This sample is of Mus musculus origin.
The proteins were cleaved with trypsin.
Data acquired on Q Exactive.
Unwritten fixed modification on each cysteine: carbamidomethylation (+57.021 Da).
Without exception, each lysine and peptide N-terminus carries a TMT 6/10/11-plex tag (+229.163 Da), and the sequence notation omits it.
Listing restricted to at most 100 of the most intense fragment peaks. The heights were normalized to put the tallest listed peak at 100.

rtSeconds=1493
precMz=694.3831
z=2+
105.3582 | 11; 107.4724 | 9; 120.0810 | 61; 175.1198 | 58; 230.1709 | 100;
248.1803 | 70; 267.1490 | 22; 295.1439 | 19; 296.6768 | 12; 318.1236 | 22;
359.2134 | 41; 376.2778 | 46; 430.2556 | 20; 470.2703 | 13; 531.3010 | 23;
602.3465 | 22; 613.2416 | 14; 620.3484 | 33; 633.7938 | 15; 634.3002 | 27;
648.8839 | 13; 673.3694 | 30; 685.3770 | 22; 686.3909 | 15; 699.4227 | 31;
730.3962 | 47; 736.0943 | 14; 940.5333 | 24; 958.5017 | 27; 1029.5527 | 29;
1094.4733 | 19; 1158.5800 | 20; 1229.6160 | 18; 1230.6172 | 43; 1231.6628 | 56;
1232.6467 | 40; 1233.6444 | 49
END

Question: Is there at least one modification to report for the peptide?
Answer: No.

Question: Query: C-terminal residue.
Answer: R (arginine).

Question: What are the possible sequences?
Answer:
#1 EATAAGPIICR (0.99)

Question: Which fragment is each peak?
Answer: 230.17 cleaved tag, 175.12 y1, 730.40 b6, 359.21 b1, 673.37 b5, 1029.55 y10, 940.53 b8, 531.30 b3, 685.38 parent-H2O++, 318.12 y2-NH3, 602.35 b4, 430.26 b2

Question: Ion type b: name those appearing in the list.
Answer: b1, b2, b3, b4, b5, b6 and b8.